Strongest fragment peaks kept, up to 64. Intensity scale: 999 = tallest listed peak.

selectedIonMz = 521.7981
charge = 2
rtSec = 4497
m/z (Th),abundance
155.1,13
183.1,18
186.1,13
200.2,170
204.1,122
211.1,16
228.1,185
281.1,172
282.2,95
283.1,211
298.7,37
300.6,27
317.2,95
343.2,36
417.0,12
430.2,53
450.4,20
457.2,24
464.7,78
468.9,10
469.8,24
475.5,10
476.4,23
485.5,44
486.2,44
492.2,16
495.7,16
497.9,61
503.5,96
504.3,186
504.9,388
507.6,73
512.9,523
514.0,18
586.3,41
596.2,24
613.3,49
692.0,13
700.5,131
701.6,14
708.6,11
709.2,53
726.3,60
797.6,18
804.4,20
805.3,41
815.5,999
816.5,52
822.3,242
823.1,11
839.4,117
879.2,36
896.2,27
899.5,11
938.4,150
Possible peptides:
1. NLDNK[+27.9949]LLGK (good, 90%)
PTMs: formylation on K5
Elemental formula: C45H79N13O15
Calculated monoisotopic mass: 1041.5819 Da
Intensity explained: 56%
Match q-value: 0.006
Protein match: Spider silk-constituting element SpiCE-NMi1 (SpiCE-NMi1, A0A8X6WI55)
Fragment annotation: {"200.2": "a2", "204.1": "y2", "211.1": "b2-NH3", "228.1": "b2", "317.2": "y3", "343.2": "b3", "430.2": "y4", "457.2": "b4", "464.7": "y8^2", "512.9": "parent-H2O^2", "586.3": "y5", "596.2": "b5-NH3", "613.3": "b5", "700.5": "y6", "701.6": "y6 M+1", "709.2": "b6-NH3", "726.3": "b6", "815.5": "y7", "816.5": "y7 M+1", "839.4": "b7"}

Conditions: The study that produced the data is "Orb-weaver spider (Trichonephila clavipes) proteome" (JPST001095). The analysed material came from Trichonephila clavipes. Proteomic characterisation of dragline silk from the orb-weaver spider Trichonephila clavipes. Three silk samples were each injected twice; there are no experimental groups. The enzyme used for digestion was trypsin. Instrument for these spectra: LTQ Orbitrap. Fragments were measured at unit resolution, so match them within 0.5 m/z.